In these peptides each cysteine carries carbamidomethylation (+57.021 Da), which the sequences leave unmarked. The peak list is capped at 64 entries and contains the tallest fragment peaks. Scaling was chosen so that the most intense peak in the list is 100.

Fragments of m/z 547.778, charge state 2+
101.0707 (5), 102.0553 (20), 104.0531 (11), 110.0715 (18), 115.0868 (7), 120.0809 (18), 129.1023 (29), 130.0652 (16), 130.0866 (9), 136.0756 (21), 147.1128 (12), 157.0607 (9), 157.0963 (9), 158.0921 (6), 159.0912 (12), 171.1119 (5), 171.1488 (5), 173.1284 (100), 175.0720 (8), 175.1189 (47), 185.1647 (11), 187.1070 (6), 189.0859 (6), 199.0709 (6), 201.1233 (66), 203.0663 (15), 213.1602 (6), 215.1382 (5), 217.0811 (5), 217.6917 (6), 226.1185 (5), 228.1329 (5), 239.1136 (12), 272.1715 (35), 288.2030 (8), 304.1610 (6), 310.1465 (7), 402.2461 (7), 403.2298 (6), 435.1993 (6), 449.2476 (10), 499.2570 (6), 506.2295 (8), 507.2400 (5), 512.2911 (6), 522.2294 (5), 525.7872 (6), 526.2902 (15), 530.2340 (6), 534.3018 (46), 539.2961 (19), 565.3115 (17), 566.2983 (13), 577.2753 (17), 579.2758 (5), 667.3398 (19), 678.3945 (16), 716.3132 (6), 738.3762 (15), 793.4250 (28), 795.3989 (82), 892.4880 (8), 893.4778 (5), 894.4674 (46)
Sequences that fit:
#1 SDVDLYQVR - confident
Modifications: none
Formula: C47H75N13O17
Bonds covered: 6 of 8
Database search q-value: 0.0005
Taxon: Homo sapiens
Measured neutral mass: 1093.541 Da
Identified fragments:
m/z 101.0707: imm Q
m/z 136.0756: imm Y
m/z 158.0921: y1-NH3
m/z 175.0720: a2
m/z 175.1189: y1
m/z 203.0663: b2
m/z 402.2461: y3
m/z 565.3115: y4
m/z 678.3945: y5
m/z 793.4250: y6
m/z 892.4880: y7
Likely also present: SLVGATYVER, charge 2, m/z 547.80; its peaks: b2 201.1233, y2 304.1610, y3 403.2298, y5 667.3398, y6 738.3762, y7 795.3989, y8 894.4674

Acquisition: Taxonomy: Homo sapiens. Sample details: material: brain tissue; clinical group: idiopathic Parkinson's disease. The peptides come from proteins digested with trypsin. Instrument: Q Exactive HF (fragmentation by HCD).